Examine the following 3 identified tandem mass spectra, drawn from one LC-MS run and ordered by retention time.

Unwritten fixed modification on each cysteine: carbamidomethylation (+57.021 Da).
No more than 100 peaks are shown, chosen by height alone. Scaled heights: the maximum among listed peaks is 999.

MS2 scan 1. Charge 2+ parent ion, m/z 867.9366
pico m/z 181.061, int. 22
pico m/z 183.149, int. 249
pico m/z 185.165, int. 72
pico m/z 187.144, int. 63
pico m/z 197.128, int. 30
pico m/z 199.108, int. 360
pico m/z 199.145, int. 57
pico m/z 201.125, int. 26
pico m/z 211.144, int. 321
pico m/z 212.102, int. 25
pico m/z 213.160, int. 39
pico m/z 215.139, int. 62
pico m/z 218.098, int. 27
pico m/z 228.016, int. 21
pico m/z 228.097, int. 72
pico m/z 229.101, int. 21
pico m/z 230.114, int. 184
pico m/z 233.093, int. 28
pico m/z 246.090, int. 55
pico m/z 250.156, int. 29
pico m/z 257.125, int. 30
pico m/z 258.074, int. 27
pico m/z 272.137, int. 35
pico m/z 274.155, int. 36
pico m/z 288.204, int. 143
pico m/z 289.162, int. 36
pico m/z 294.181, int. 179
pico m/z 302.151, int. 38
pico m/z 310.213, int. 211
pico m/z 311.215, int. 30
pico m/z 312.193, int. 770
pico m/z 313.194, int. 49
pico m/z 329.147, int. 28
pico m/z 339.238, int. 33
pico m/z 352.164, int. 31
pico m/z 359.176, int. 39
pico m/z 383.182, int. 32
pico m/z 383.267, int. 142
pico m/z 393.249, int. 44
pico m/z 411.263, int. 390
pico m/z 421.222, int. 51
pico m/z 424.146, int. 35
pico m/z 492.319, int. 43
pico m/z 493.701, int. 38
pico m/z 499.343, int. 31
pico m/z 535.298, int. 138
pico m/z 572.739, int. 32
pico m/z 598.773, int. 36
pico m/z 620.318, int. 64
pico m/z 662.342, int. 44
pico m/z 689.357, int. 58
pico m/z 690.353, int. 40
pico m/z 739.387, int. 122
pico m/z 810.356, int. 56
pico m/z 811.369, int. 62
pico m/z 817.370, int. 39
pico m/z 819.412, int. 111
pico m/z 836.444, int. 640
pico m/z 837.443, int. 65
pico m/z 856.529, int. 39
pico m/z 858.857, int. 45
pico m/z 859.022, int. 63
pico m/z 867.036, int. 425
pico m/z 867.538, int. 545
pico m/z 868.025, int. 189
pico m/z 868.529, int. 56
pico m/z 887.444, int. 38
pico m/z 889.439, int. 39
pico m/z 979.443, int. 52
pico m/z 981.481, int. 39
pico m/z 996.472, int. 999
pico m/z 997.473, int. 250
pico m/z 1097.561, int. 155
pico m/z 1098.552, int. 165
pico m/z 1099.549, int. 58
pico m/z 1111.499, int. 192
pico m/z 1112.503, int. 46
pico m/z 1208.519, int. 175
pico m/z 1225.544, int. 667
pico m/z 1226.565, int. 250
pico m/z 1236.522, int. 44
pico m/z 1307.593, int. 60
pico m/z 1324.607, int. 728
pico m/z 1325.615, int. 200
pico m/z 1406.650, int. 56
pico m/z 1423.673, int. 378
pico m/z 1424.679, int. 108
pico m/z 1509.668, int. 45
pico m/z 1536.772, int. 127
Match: TPIVVNDCPGFFVNR
Est. probability: 0.99
Other candidates: none in contention
Modified residues: only the fixed ones; Calculated monoisotopic mass: 1733.8559 Da; Bonds covered: 10 of 14; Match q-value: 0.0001; Precursor neutral mass: 1733.859 Da
Marked peaks: [(289.162, "y2"), (535.298, "y4"), (836.444, "y7"), (1111.499, "y9"), (1225.544, "y10"), (1324.607, "y11"), (1423.673, "y12"), (1536.772, "y13"), (199.108, "b2"), (312.193, "b3"), (411.263, "b4"), (739.387, "b7"), (996.472, "b9"), (272.137, "y2-NH3"), (819.412, "y7-NH3"), (1208.519, "y10-NH3"), (1307.593, "y11-NH3"), (1406.650, "y12-NH3"), (294.181, "b3-H2O"), (393.249, "b4-H2O"), (492.319, "b5-H2O"), (979.443, "b9-NH3"), (383.267, "a4"), (183.149, "internal-PI-CO"), (185.165, "internal-IV-CO"), (199.145, "internal-VV"), (211.144, "internal-PI"), (213.160, "internal-IV"), (302.151, "internal-PGF"), (310.213, "internal-PIV"), (329.147, "internal-VND"), (352.164, "internal-GFF"), (311.215, "internal-PIV isotope"), (313.194, "b3 isotope"), (837.443, "y7 isotope"), (997.473, "b9 isotope"), (1112.503, "y9 isotope"), (1325.615, "y11 isotope"), (1424.679, "y12 isotope")]

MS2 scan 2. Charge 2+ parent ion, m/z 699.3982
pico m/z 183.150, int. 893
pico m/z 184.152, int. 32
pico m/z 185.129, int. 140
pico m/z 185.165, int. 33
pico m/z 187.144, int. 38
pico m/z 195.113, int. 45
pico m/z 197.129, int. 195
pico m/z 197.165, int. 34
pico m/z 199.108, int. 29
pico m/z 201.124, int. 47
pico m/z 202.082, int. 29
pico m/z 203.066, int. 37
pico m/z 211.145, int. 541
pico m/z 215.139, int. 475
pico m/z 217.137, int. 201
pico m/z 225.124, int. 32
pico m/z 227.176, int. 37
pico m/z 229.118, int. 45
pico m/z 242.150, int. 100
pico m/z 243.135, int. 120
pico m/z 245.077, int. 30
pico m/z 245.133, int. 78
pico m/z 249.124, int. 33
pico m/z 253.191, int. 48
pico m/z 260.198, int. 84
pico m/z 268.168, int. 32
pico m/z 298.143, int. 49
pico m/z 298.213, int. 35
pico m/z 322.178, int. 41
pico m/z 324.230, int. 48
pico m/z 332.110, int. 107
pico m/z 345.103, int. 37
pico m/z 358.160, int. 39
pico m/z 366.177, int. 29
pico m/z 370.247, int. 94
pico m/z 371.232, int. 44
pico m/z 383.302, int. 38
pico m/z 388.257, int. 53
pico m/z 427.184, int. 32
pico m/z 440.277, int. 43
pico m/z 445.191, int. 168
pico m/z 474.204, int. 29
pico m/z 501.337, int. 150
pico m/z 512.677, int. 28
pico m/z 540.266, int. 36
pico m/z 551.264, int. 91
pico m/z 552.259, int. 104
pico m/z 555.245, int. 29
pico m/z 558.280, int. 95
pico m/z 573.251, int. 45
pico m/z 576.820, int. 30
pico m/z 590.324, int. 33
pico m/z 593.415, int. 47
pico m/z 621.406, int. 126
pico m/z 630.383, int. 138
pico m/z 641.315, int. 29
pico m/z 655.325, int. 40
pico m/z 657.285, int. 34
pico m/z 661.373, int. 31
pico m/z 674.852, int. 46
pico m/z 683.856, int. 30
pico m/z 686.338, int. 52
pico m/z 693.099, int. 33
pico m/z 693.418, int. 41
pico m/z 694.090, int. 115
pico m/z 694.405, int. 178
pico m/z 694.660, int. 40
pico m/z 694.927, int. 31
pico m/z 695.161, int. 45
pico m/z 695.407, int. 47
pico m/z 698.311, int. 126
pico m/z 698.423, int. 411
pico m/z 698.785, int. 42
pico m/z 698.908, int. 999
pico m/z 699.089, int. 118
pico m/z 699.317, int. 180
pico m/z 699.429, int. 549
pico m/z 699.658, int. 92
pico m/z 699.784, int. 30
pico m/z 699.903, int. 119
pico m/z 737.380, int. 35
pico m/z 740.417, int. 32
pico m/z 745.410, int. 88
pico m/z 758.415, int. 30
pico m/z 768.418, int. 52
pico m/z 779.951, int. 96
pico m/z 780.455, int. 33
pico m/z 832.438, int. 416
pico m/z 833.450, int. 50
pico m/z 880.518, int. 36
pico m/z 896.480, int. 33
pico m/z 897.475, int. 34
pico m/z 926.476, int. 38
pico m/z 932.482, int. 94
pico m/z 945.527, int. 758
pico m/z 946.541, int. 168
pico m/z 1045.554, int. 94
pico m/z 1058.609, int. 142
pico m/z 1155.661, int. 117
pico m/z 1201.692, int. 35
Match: EIPILSDELQLK
Est. probability: 0.99
Other candidates: none in contention
Modified residues: none; Calculated monoisotopic mass: 1396.7813 Da; Bonds covered: 9 of 11; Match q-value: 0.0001; Precursor neutral mass: 1396.782 Da
Marked peaks: [(260.198, "y2"), (388.257, "y3"), (501.337, "y4"), (630.383, "y5"), (745.410, "y6"), (832.438, "y7"), (945.527, "y8"), (1058.609, "y9"), (1155.661, "y10"), (243.135, "b2"), (768.418, "b7"), (370.247, "y3-H2O"), (371.232, "y3-NH3"), (225.124, "b2-H2O"), (322.178, "b3-H2O"), (215.139, "a2"), (740.417, "a7"), (324.230, "internal-IPI"), (332.110, "internal-SDE"), (358.160, "internal-DEL"), (445.191, "internal-LSDE")]

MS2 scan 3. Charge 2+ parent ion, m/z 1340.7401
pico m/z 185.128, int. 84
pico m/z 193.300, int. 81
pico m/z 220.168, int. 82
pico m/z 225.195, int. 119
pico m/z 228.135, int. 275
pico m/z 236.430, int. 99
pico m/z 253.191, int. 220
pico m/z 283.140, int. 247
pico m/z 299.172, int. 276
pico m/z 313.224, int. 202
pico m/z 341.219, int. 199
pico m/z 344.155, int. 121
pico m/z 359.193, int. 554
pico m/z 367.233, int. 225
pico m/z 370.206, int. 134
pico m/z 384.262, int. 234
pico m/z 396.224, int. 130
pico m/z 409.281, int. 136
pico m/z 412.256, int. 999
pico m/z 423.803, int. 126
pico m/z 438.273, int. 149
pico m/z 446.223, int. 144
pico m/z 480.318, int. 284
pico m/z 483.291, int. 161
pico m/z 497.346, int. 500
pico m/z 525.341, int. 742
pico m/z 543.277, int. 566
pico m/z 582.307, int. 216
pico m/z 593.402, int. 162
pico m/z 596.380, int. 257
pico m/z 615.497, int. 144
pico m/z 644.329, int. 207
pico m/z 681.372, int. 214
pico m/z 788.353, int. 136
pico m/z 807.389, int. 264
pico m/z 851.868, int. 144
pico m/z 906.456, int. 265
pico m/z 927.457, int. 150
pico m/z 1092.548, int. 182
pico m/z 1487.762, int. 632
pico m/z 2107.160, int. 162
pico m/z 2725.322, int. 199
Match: AILGGLIASGQVLPGQIWVYTPSPDK
Est. probability: 0.90
Other candidates: none in contention
Modified residues: none; Calculated monoisotopic mass: 2679.4636 Da; Bonds covered: 11 of 25; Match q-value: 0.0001; Precursor neutral mass: 2679.466 Da
Marked peaks: [(359.193, "y3"), (446.223, "y4"), (543.277, "y5"), (644.329, "y6"), (807.389, "y7"), (906.456, "y8"), (1092.548, "y9"), (1487.762, "y13"), (185.128, "b2"), (412.256, "b5"), (525.341, "b6"), (384.262, "a5"), (497.346, "a6"), (228.135, "internal-QV"), (283.140, "internal-PGQ"), (299.172, "internal-GQI"), (341.219, "internal-QVL"), (344.155, "internal-ASGQ"), (367.233, "internal-VLPG"), (396.224, "internal-LPGQ"), (438.273, "internal-QVLP"), (582.307, "internal-PGQIW"), (681.372, "internal-PGQIWV")]

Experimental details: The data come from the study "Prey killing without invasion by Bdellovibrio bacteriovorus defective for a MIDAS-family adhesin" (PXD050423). Proteomics of empty E. coli prey bdelloplasts left after predation by a Bdellovibrio bacteriovorus mutant lacking the MIDAS adhesin gene bd0875. The aim was to show that predator proteins secreted during failed invasion remain in the dead prey. A single enriched sample was analysed. enzyme=trypsin. Mass spectrometer Q Exactive, fragmentation HCD.